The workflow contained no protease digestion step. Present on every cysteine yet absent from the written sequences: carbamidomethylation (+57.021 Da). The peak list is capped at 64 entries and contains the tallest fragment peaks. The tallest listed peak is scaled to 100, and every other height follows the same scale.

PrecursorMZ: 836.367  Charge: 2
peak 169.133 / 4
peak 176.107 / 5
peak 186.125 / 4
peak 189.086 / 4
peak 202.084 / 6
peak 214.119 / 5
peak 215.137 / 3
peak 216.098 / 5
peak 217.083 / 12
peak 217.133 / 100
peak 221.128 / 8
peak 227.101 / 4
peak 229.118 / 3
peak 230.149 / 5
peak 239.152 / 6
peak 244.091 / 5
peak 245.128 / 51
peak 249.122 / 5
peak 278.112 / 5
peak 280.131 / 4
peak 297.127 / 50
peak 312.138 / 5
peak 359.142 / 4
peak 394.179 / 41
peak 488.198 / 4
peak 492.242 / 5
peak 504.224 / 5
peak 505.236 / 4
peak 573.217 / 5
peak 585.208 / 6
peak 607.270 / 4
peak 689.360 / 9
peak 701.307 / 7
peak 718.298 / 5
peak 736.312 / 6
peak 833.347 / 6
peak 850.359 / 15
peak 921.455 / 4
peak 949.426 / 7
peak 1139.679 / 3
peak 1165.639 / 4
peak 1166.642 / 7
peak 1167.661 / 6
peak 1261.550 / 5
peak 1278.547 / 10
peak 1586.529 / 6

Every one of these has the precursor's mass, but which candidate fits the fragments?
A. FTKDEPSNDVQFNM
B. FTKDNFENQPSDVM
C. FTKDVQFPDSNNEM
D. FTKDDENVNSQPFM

D
The number of matched b and y ions is 3 for A, 2 for B, 2 for C and 9 for D.

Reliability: very high, 99%
Fragment assignments: 221.128 a2; 249.122 b2; 297.127 y2; 394.179 y3; 488.198 int. KDDE; 492.242 b4; 504.224 y4-18; 607.270 b5; 718.298 b6-18; 736.312 b6; 850.359 b7; 949.426 b8; 1261.550 b11-17; 1278.547 b11